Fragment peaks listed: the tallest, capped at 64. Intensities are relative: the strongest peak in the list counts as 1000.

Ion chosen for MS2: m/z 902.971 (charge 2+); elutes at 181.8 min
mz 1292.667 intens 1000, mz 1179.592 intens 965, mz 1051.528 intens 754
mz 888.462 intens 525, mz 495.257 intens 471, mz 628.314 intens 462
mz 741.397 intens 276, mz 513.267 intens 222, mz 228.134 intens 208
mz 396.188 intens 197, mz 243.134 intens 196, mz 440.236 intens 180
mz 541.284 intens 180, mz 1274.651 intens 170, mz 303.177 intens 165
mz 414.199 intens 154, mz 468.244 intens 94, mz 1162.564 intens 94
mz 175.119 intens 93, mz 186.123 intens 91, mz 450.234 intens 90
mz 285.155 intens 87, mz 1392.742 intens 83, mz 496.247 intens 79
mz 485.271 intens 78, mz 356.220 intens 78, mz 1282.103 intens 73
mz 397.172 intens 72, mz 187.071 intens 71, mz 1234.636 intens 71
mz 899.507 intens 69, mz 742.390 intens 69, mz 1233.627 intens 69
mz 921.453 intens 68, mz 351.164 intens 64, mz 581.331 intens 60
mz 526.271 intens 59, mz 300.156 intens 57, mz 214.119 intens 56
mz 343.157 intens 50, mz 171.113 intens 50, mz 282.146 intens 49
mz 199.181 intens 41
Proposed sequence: EGLNVLQYFISTHGAR [0.99]
Modified residues: none
Formula: C81H125N23O24
Calculated mass: 1803.9268 Da
Explained intensity: 84%
Backbone bonds with an ion: 13 of 15
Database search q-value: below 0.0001
Organism: Pseudomonas aeruginosa
Order not fixed by the main ion series: E1-G2, G14-A15
Assignments: int. GL 171.11 | y1 175.12 | int. NV-CO 186.12 | b2 187.07 | int. NV 214.12 | int. LN 228.13 | b3-H2O 282.15 | int. GLN 285.16 | b3 300.16 | y3 303.18 | b4-H2O 396.19 | b4-NH3 397.17 | b4 414.20 | y4 440.24 | a5 485.27 | b5-H2O 495.26 | b5 513.27 | y9²⁺ 526.27 | y5 541.28 | y6 628.31 | y7 741.40 | y8 888.46 | y9 1051.53 | y10-NH3 1162.56 | y10 1179.59 | y11-H2O 1274.65 | y11 1292.67

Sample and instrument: Source species: Pseudomonas aeruginosa PAO1. Peptides were generated by digestion with trypsin. Acquisition instrument: Q Exactive.